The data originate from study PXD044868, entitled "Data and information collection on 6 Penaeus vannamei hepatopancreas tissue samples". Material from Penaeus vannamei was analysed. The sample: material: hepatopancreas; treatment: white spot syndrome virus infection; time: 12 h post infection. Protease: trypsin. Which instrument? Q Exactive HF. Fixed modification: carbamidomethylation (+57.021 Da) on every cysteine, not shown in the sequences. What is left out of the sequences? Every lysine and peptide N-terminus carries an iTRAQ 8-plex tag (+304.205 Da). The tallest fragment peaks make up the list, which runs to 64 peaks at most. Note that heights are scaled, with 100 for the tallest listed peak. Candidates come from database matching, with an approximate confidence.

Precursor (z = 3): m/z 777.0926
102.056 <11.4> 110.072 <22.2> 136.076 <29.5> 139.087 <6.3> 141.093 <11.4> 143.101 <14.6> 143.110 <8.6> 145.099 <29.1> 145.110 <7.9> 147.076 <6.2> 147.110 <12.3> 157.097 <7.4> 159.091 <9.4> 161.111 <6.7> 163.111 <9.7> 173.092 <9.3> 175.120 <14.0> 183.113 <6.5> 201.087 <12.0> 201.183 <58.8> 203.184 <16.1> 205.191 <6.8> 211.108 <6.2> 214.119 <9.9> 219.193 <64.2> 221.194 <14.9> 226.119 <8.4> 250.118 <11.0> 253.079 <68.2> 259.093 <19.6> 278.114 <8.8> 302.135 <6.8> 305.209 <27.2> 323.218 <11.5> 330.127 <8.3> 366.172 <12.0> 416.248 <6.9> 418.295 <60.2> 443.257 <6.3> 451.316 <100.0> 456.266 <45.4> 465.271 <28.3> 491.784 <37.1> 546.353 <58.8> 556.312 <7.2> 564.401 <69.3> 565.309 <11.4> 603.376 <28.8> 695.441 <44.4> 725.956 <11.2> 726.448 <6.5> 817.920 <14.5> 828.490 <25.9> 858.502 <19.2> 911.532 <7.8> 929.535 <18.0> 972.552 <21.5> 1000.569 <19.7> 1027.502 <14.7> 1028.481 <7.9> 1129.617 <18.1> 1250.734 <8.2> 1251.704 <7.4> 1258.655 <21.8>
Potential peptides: {"LQGPQTAEEVNYMLK": "99%"}
Precursor mass error: -2.1 ppm | Matched intensity: 51% | Cleavages seen: 13 of 14 | Protein: Glycerol-3-phosphate dehydrogenase [NAD(+)] (C7M84_016427, A0A3R7PAZ3) | Protein's organism: Penaeus vannamei | Measured neutral mass: 2328.256 Da | Residues the ladder does not order: P4-Q5
Annotated peaks:
102.056 → immonium E
136.076 → immonium Y
173.092 → int. TA
201.087 → int. AE
214.119 → int. VN
226.119 → int. PQ
250.118 → int. NY-CO
259.093 → int. EE
278.114 → int. NY
302.135 → int. TAE
305.209 → whole tag
330.127 → int. AEE
418.295 → b1
451.316 → y1
546.353 → b2
564.401 → y2
603.376 → b3
695.441 → y3
828.490 → b5
858.502 → y4
911.532 → b6-H2O
929.535 → b6
972.552 → y5
1000.569 → b7
1129.617 → b8
1258.655 → b9